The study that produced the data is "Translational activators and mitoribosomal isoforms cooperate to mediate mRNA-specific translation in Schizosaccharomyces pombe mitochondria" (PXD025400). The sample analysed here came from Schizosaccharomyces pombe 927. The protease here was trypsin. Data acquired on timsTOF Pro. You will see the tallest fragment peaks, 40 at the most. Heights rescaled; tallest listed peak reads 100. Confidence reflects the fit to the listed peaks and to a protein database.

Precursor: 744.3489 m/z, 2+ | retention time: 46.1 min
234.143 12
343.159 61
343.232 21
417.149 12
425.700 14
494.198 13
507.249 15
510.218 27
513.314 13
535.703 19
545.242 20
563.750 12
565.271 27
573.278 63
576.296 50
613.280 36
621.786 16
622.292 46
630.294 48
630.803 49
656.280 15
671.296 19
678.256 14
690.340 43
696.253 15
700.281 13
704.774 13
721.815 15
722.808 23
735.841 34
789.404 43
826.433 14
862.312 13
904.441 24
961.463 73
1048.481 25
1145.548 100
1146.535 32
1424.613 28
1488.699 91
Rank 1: IDNPSGDVNNDLSK
Conf.: near certain
Mods: none
Precursor error: -4.5 ppm
Backbone bonds with an ion: 9 of 13
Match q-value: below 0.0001
Source protein: Alpha-mannosidase (ams1, Q9UT61)
Residues: 47-60
Organism: Schizosaccharomyces pombe
Peak labels:
* 234.143 = y2
* 343.159 = b3
* 510.218 = b5-NH3
* 573.278 = y11²⁺
* 576.296 = y5
* 621.786 = y12-NH3²⁺
* 630.294 = y12²⁺
* 690.340 = y6
* 735.841 = p-NH3²⁺
* 789.404 = y7
* 904.441 = y8
* 961.463 = y9
* 1048.481 = y10
* 1145.548 = y11